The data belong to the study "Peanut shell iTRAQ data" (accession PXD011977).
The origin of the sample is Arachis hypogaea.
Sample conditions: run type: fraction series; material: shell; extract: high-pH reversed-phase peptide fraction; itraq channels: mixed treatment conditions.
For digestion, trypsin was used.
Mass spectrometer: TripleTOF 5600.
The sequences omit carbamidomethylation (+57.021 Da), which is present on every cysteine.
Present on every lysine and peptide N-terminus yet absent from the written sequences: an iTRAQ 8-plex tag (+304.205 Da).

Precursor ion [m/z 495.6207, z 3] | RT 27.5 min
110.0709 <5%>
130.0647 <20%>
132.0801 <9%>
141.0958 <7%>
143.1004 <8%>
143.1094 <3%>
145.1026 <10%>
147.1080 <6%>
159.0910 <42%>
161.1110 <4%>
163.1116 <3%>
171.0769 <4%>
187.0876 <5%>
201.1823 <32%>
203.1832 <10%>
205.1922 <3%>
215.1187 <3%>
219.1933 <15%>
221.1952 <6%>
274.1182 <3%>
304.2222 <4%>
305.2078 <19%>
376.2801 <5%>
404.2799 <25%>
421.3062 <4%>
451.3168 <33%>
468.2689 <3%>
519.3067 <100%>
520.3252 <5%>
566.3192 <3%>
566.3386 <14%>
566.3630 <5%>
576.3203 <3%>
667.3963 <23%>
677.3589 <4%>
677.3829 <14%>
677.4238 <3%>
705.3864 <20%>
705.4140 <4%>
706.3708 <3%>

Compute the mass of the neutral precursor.
Neutral mass: 1483.840 Da; formula: (m/z − 1.00728) × 3.

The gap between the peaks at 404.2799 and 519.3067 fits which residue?
Measured gap 115.0268 versus residue mass 115.0269: a match to aspartate (D).

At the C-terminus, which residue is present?
K = lysine.

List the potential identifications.
* VDWLTDK (prob. 99%)

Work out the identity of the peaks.
159.09: immonium W, 404.28: b1+, 451.32: y1+, 519.31: b2+, 566.34: y2+, 667.40: y3+, 705.39: b3+

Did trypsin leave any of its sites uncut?
Count: 0.